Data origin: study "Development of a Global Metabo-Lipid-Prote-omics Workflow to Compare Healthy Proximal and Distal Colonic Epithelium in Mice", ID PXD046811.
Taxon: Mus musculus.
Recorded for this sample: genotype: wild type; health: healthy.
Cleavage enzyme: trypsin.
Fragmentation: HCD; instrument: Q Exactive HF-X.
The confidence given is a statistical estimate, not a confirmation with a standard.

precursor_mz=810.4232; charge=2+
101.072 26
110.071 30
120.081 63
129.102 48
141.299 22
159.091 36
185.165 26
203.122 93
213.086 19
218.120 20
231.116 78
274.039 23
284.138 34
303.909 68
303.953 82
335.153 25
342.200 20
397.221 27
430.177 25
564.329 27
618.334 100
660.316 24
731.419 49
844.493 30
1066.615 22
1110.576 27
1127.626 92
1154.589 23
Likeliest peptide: MVFDPWLIGPAFAR
Confidence: high
Could also be: -
Mods: none | Formula: C79H114N18O17S | Monoisotopic mass: 1618.8330 Da | Share of listed intensity explained: 56% | Cleavages seen: 5 of 13 | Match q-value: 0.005 | Protein match: Cytidine monophosphate-N-acetylneuraminic acid hydroxylase (Cmah, Q61419) | Location: 156-169 | Organism: Mus musculus | Residues whose order the peaks leave open: M1-V2, F3-D4, P5-W6, G9-R14
Peaks accounted for: Imm-F = 120.081; Imm-W = 159.091; a2 = 203.122; internal DP = 213.086; b2 = 231.116; internal PW = 284.138; internal PWL = 397.221; y10^2 = 564.329; y6 = 618.334; y7 = 731.419; y8 = 844.493; y10 = 1127.626